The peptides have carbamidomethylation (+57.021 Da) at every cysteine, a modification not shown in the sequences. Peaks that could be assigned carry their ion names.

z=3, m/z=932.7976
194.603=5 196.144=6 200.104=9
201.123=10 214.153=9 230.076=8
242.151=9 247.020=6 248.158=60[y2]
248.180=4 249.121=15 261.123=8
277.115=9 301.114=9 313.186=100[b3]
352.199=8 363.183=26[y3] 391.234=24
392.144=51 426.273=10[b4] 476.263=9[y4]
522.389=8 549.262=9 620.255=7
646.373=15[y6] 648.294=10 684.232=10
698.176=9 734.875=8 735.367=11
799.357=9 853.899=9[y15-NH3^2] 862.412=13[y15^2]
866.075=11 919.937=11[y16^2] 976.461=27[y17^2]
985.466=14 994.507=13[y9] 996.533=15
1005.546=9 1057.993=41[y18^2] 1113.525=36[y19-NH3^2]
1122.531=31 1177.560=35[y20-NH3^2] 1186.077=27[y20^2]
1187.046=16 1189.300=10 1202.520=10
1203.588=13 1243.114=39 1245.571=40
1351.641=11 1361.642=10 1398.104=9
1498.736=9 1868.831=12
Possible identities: {"LAQIQQYLDQQSRDDYANGLLDTK": "90%"}
Mods: none | Formula: C120H190N34O43 | Theoretical neutral mass: 2795.3726 Da | Cleavages seen: 11 of 23 | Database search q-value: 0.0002 | Source protein: Reduced viability upon starvation protein 161 (RVS161, P25343) | Residues: 223-246 | Measured neutral mass: 2795.371 Da

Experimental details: Sample origin: Saccharomyces cerevisiae. Recorded for this sample: strain: S288c (ATCC 204508); material: tryptic digest of whole cells with spiked-in protein digests; spike-in mixture: sample 1. The enzyme used for digestion was trypsin. The spectra come from Q Exactive, and fragmentation was by HCD.